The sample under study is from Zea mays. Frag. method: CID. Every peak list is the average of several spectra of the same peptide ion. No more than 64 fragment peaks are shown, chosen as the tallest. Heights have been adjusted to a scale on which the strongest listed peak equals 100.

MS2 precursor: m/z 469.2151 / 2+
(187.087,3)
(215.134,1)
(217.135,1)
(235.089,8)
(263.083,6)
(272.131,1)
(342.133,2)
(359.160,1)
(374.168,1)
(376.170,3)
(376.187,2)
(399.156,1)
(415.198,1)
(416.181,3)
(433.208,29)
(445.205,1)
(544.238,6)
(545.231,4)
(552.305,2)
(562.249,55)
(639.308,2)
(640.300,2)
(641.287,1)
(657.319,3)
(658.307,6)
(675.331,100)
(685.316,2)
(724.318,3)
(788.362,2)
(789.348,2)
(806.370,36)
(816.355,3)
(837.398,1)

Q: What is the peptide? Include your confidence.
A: MMLEGSNR (0.99)

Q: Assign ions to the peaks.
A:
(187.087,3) unassigned
(215.134,1) unassigned
(217.135,1) unassigned
(235.089,8) a2
(263.083,6) b2
(272.131,1) y2-NH3
(342.133,2) unassigned
(359.160,1) y3-NH3
(374.168,1) internal MLE
(376.170,3) b3
(376.187,2) y3
(399.156,1) unassigned
(415.198,1) y4-H2O
(416.181,3) y4-NH3
(433.208,29) y4
(445.205,1) unassigned
(544.238,6) unassigned
(545.231,4) y5-NH3
(552.305,2) unassigned
(562.249,55) unassigned
(639.308,2) unassigned
(640.300,2) unassigned
(641.287,1) unassigned
(657.319,3) y6-H2O
(658.307,6) y6-NH3
(675.331,100) y6
(685.316,2) unassigned
(724.318,3) unassigned
(788.362,2) y7-H2O
(789.348,2) y7-NH3
(806.370,36) y7
(816.355,3) unassigned
(837.398,1) unassigned

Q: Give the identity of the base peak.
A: The ion y6 gives the peak at m/z 675.331; it corresponds to the last 6 residues (LEGSNR), charge 1+.

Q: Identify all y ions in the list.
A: y3, y4, y6 and y7.